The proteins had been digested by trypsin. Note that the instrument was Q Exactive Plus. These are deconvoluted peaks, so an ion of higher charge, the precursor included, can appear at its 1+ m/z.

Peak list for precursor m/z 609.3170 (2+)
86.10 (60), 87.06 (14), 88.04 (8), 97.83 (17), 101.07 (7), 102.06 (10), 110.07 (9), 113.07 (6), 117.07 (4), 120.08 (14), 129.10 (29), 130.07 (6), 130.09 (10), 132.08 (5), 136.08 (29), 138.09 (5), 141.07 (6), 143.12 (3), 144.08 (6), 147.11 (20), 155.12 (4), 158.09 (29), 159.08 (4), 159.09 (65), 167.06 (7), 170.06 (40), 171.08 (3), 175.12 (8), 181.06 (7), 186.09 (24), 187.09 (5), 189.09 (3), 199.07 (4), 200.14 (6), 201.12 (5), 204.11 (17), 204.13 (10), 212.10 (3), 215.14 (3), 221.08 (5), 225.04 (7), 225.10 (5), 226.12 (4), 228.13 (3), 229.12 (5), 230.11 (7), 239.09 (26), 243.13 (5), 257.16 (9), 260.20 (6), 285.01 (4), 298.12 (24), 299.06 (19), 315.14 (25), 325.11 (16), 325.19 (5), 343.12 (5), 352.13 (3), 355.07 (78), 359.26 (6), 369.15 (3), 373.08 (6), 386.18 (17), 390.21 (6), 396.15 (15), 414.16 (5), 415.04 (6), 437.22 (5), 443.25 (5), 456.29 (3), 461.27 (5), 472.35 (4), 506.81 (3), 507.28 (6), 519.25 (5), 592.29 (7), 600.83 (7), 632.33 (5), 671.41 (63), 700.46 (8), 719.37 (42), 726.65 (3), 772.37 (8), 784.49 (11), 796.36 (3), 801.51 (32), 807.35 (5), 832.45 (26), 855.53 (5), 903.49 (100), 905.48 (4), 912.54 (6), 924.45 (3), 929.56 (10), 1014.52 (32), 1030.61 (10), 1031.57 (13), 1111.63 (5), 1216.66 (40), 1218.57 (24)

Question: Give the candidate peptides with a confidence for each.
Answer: WQAISIENTR (prob. 99%)

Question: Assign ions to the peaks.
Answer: 175.12 = y1, 390.21 = y3, 519.25 = y4, 632.33 = y5, 719.37 = y6, 832.45 = y7, 903.49 = y8, 315.14 = b2, 386.18 = b3, 158.09 = y1-NH3, 443.25 = y8-H2O 2+, 1014.52 = y9-NH3, 298.12 = b2-NH3, 369.15 = b3-NH3, 924.45 = b8-H2O, 86.10 = immonium L/I, 87.06 = immonium N, 101.07 = immonium Q, 102.06 = immonium E, 159.09 = immonium W

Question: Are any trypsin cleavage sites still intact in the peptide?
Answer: None were missed.

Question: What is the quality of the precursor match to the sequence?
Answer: Calc. m/z 609.3173, error -0.5 ppm.

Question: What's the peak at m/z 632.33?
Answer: m/z 632.33 = y5; the last 5 residues (IENTR), charge 1+.